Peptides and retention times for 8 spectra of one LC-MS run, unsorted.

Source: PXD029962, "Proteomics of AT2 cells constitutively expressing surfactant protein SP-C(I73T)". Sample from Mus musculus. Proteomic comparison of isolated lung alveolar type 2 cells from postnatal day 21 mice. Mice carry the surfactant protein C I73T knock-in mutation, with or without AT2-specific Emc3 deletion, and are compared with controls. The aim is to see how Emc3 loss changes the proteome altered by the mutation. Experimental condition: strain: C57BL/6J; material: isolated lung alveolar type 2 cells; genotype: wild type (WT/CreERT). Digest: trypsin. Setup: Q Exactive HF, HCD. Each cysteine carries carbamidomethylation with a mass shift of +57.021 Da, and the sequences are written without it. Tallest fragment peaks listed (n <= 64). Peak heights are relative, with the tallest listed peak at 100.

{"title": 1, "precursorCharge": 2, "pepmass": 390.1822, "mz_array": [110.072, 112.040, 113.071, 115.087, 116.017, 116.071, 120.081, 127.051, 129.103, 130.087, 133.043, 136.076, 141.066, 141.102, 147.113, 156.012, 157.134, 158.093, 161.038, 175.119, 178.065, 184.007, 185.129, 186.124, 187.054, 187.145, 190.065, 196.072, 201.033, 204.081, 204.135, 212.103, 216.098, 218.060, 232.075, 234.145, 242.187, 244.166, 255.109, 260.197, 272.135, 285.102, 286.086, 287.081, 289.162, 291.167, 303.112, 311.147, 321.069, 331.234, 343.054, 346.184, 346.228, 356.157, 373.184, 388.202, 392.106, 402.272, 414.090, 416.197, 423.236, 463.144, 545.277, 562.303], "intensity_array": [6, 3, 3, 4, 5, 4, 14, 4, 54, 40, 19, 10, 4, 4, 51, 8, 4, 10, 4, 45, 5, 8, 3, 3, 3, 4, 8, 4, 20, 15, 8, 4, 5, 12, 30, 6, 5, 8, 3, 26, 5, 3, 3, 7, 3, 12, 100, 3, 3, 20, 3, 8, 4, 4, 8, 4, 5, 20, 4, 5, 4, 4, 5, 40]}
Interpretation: GCCAALK [99%]
Interpreted peaks:
m/z 303.112: internal CAA
m/z 129.103: y(1)-H2O
m/z 147.113: y(1)
m/z 562.303: y(5)
m/z 130.087: y(1)-NH3
m/z 260.197: y(2)
m/z 402.272: y(4)
m/z 331.234: y(3)
m/z 133.043: immonium C(cam)
m/z 218.060: b(2)
m/z 190.065: a(2)
m/z 392.106: internal CCA
m/z 242.187: y(2)-H2O
m/z 416.197: internal CAAL
m/z 545.277: y(5)-NH3
m/z 463.144: internal CCAA
tR = 11.1 min

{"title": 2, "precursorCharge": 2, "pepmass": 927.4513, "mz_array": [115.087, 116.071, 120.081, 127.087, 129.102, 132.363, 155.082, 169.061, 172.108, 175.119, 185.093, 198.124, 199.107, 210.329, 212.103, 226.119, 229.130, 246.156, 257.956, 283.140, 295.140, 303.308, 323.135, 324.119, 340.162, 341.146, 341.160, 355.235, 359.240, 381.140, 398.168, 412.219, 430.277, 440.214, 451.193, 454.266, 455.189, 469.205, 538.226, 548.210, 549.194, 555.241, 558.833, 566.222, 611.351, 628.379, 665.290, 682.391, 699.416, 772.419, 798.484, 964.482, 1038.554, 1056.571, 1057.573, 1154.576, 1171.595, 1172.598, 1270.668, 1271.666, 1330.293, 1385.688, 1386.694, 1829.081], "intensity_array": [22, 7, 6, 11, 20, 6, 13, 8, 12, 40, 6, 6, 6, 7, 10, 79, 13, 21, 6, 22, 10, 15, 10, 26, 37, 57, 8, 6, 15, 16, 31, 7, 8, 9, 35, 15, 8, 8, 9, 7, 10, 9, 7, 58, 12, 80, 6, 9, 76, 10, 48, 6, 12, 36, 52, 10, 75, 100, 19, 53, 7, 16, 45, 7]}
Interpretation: EGGPQDVDEEVAPTALAR [99%]
Interpreted peaks:
m/z 1172.598: y(11) isotope
m/z 628.379: y(6)
m/z 226.119: internal PQ
m/z 699.416: y(7)
m/z 1171.595: y(11)
m/z 566.222: b(6)-H2O
m/z 341.146: b(4)
m/z 798.484: y(8)
m/z 175.119: y(1)
m/z 340.162: internal GGPQ
m/z 1056.571: y(10)
m/z 451.193: b(5)-H2O
m/z 398.168: internal GPQD
m/z 283.140: internal GPQ
m/z 246.156: y(2)
m/z 1270.668: y(12)
m/z 1385.688: y(13)
m/z 359.240: y(3)
m/z 454.266: internal PTALA
m/z 155.082: internal GP
m/z 229.130: y(2)-NH3
m/z 611.351: y(6)-NH3
m/z 1038.554: y(10)-H2O
m/z 127.087: internal GP-CO
m/z 1154.576: y(11)-NH3
m/z 212.103: internal GGP
m/z 323.135: b(4)-H2O
m/z 555.241: internal PQDVD
m/z 440.214: internal PQDV
m/z 682.391: y(7)-NH3
m/z 430.277: y(4)
m/z 469.205: b(5)
m/z 169.061: b(2)-H2O
m/z 199.107: internal PT
m/z 198.124: internal PQ-CO
m/z 665.290: b(7)-H2O
tR = 63.9 min

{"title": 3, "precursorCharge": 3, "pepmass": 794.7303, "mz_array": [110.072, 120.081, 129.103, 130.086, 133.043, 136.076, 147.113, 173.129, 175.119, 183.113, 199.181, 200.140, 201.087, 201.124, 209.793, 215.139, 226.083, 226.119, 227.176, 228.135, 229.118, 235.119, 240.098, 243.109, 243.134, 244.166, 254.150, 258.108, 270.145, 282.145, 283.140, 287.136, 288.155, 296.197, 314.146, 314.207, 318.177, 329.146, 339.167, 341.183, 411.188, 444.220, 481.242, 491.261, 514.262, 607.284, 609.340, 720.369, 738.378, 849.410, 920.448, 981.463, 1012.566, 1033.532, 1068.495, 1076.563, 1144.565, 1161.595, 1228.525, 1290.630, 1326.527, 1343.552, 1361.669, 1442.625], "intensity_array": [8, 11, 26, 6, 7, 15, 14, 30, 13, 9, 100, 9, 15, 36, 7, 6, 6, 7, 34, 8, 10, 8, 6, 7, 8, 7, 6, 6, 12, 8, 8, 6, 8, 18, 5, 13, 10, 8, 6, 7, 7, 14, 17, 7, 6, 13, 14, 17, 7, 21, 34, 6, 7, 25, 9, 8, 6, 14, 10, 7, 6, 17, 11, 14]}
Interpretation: LISLSAQNLVDCSNEEKYGNK [99%]
Interpreted peaks:
m/z 199.181: a(2)
m/z 201.124: internal IS
m/z 227.176: b(2)
m/z 173.129: internal IS-CO
m/z 129.103: y(1)-H2O
m/z 849.410: y(7)-H2O
m/z 296.197: b(3)-H2O
m/z 1343.552: y(11)
m/z 720.369: y(6)-H2O
m/z 481.242: y(4)
m/z 136.076: immonium Y
m/z 1442.625: y(12)
m/z 609.340: y(5)
m/z 147.113: y(1)
m/z 314.207: b(3)
m/z 270.145: internal SLS-H2O
m/z 1228.525: y(10)
m/z 318.177: y(3)
m/z 183.113: internal IS-H2O
m/z 200.140: internal NL-CO
m/z 1068.495: y(9)
m/z 288.155: internal SLS
m/z 228.135: internal NL
m/z 738.378: y(6)
m/z 243.109: internal QN
m/z 133.043: immonium C(cam)
m/z 287.136: internal SAQ
m/z 981.463: y(8)
m/z 1326.527: y(11)-NH3
m/z 130.086: y(1)-NH3
m/z 314.146: internal AQN
tR = 84.9 min

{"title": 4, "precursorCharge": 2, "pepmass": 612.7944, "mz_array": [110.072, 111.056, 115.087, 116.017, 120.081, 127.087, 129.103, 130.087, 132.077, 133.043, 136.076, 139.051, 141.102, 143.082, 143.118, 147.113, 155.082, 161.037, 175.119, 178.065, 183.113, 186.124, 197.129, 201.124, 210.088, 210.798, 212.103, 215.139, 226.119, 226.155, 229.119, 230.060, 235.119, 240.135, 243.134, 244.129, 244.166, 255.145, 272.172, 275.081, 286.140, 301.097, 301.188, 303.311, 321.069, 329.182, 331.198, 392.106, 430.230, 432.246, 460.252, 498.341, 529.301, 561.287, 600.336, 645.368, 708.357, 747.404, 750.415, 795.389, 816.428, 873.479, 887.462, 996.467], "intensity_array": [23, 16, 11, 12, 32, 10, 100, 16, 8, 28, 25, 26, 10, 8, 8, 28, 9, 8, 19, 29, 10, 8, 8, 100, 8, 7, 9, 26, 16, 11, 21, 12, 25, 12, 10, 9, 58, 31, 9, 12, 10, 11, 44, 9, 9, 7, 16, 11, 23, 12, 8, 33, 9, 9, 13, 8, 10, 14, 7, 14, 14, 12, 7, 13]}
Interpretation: DLNSSFETSPK [99%]
Interpreted peaks:
m/z 129.103: y(1)-H2O
m/z 201.124: a(2)
m/z 244.166: y(2)
m/z 120.081: immonium F
m/z 147.113: y(1)
m/z 229.119: b(2)
m/z 130.087: y(1)-NH3
m/z 331.198: y(3)
m/z 795.389: y(7)
m/z 996.467: y(9)
m/z 432.246: y(4)
m/z 226.155: y(2)-H2O
m/z 708.357: y(6)
m/z 286.140: internal TSP
m/z 561.287: y(5)
tR = 40.1 min

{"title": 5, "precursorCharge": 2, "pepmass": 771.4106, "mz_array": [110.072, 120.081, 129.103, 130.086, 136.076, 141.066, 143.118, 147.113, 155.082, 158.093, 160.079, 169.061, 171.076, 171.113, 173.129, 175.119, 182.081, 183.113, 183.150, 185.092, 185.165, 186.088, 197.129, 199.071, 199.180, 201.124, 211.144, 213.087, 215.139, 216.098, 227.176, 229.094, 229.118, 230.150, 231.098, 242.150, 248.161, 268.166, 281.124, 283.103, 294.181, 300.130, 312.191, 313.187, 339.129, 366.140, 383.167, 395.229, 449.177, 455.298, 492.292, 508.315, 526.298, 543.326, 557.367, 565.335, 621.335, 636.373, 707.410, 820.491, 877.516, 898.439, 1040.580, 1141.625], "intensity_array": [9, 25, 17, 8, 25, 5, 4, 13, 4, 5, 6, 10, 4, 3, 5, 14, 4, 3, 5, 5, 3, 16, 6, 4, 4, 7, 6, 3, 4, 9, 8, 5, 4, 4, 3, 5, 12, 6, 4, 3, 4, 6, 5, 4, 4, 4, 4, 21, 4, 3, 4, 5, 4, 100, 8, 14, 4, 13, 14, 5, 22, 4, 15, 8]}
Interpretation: ANNTTYGLAAGLFTK [90%]
Interpreted peaks:
m/z 136.076: immonium Y
m/z 120.081: immonium F
m/z 877.516: y(9)
m/z 395.229: y(3)
m/z 129.103: y(1)-H2O
m/z 186.088: b(2)
m/z 1040.580: y(10)
m/z 565.335: y(5)
m/z 707.410: y(7)
m/z 147.113: y(1)
m/z 636.373: y(6)
m/z 248.161: y(2)
m/z 169.061: b(2)-NH3
m/z 216.098: internal NT
m/z 1141.625: y(11)
m/z 130.086: y(1)-NH3
m/z 300.130: b(3)
m/z 242.150: internal GLA
m/z 508.315: y(4)
m/z 229.094: internal NN
m/z 158.093: a(2)
m/z 820.491: y(8)
m/z 143.118: internal GL-CO
m/z 383.167: b(4)-H2O
m/z 313.187: internal GLAA
m/z 230.150: y(2)-H2O
m/z 283.103: b(3)-NH3
m/z 171.113: internal GL
tR = 103.7 min

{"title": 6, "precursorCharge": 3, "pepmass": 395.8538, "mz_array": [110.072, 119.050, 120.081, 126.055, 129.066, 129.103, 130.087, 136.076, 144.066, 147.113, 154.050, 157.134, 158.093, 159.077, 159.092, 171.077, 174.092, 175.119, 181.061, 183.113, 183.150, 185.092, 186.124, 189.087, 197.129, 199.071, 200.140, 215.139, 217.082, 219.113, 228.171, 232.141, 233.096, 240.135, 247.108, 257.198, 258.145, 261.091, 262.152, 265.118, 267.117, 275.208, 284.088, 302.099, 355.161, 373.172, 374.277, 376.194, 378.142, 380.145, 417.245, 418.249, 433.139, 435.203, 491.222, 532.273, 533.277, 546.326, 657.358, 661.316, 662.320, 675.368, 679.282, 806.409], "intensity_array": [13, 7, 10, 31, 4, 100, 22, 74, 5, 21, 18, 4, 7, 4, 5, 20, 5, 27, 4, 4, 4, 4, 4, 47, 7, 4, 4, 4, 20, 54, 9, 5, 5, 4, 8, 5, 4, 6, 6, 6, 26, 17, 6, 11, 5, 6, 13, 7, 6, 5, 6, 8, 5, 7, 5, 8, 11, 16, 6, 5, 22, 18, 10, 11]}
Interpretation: SEYMEGDVKK [99%]
Interpreted peaks:
m/z 129.103: y(1)-H2O
m/z 136.076: immonium Y
m/z 189.087: a(2)
m/z 130.087: y(1)-NH3
m/z 147.113: y(1)
m/z 217.082: b(2)
m/z 675.368: y(6)
m/z 275.208: y(2)
m/z 546.326: y(5)
m/z 374.277: y(3)
m/z 806.409: y(7)
m/z 302.099: internal EGD
m/z 657.358: y(6)-H2O
m/z 284.088: internal EGD-H2O
m/z 257.198: y(2)-H2O
m/z 380.145: b(3)
m/z 433.139: internal MEGD
m/z 199.071: b(2)-H2O
tR = 13.3 min

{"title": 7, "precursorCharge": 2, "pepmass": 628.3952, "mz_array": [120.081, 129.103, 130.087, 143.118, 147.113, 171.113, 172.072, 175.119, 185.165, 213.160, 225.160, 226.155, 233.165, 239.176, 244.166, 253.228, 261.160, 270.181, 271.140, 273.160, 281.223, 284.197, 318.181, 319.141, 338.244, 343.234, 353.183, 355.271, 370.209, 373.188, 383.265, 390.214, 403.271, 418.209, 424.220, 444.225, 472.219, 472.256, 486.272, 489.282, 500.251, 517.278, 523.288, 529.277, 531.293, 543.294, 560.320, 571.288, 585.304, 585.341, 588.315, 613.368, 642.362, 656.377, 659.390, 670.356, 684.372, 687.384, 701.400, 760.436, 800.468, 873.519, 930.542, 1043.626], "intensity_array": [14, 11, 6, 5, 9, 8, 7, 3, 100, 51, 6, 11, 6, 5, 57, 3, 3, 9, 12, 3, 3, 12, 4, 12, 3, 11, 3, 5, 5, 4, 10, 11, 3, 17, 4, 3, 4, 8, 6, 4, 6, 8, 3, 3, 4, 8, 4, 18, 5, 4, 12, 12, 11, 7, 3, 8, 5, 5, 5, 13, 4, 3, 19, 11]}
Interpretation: IVIGLFGNVVPK [99%]
Interpreted peaks:
m/z 185.165: a(2)
m/z 244.166: y(2)
m/z 213.160: b(2)
m/z 930.542: y(9)
m/z 418.209: internal FGNV
m/z 120.081: immonium F
m/z 760.436: y(7)
m/z 271.140: internal GNV
m/z 284.197: internal IGL
m/z 319.141: internal FGN
m/z 613.368: y(6)
m/z 1043.626: y(10)
m/z 226.155: y(2)-H2O
m/z 129.103: y(1)-H2O
m/z 343.234: y(3)
m/z 383.265: b(4)
m/z 270.181: internal VIG
m/z 147.113: y(1)
m/z 171.113: internal IG
m/z 172.072: internal GN
m/z 130.087: y(1)-NH3
m/z 233.165: internal LF-CO
m/z 143.118: internal IG-CO
m/z 370.209: internal GNVV
m/z 355.271: a(4)
m/z 318.181: internal GLF
m/z 873.519: y(8)
m/z 261.160: internal LF
tR = 106.9 min

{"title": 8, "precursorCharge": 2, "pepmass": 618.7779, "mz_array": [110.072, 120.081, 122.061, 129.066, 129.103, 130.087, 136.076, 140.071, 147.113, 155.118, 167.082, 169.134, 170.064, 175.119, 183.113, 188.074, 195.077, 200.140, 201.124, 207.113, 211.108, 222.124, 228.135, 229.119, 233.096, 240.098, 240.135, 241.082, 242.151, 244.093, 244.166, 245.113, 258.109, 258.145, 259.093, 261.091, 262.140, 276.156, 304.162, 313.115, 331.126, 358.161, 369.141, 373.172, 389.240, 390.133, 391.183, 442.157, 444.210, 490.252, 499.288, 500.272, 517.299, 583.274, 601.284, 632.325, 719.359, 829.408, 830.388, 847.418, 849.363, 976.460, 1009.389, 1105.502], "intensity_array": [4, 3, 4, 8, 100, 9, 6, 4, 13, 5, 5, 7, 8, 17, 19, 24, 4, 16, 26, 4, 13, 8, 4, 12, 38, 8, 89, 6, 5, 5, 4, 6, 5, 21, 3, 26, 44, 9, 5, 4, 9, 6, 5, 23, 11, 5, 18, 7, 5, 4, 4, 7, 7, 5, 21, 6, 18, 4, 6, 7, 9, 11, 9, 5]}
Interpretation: MEEQSDQLEK [99%]
Interpreted peaks:
m/z 129.103: y(1)-H2O
m/z 233.096: a(2)
m/z 261.091: b(2)
m/z 258.145: y(2)-H2O
m/z 719.359: y(6)
m/z 147.113: y(1)
m/z 389.240: y(3)
m/z 976.460: y(8)
m/z 130.087: y(1)-NH3
m/z 331.126: internal QSD
m/z 276.156: y(2)
m/z 500.272: y(4)-NH3
m/z 517.299: y(4)
m/z 847.418: y(7)
m/z 830.388: y(7)-NH3
m/z 632.325: y(5)
m/z 1105.502: y(9)
m/z 390.133: b(3)
m/z 444.210: internal SDQL
m/z 499.288: y(4)-H2O
m/z 313.115: internal QSD-H2O
m/z 829.408: y(7)-H2O
tR = 14.5 min